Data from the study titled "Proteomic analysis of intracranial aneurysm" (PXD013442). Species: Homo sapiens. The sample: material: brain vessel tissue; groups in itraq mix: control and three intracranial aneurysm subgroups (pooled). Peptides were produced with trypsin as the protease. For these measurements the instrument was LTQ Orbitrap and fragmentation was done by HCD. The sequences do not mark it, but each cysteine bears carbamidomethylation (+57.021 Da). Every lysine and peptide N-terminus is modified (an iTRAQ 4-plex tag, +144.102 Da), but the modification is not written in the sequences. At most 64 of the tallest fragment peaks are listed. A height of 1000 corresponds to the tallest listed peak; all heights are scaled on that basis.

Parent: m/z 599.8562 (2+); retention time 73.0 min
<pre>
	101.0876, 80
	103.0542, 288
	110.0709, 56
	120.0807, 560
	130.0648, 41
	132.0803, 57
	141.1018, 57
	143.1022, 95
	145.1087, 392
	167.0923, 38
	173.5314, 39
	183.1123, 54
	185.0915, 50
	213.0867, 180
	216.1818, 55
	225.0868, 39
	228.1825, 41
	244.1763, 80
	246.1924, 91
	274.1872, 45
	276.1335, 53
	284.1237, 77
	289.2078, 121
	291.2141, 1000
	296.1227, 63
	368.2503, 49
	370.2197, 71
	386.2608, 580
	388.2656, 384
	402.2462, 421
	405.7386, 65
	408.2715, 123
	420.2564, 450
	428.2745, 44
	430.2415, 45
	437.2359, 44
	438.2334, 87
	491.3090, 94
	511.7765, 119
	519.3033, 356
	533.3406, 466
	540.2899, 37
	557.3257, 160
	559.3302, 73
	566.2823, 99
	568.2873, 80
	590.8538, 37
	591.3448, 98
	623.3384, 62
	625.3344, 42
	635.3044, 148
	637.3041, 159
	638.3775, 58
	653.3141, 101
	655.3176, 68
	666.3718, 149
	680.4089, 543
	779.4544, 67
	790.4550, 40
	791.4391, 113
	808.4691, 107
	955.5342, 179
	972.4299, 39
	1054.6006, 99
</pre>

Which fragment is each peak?
291.2141 → y1 +K
420.2564 → y2 +E
533.3406 → y3 +L
680.4089 → y4 +F
808.4691 → y5 +Q
955.5342 → y6 +F
244.1763 → b1 +V
519.3033 → b3 +FQ
666.3718 → b4 +F
779.4544 → b5 +L
274.1872 → y1-17
402.2462 → y2-18
790.4550 → y5-18
791.4391 → y5-17
216.1818 → a1
491.3090 → a3
638.3775 → a4
590.8538 → precursor-18^2
591.3448 → precursor-17^2
276.1335 → int(FQ)
120.0807 → imm(F)
145.1087 → cleaved tag

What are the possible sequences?
VFQFLEK
Confidence: firm
Competing matches: none

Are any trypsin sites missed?
There are none.

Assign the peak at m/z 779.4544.
That peak, m/z 779.4544, is b5: the first 5 residues (VFQFL), charge 1+.

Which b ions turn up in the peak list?
b1, b3, b4 and b5.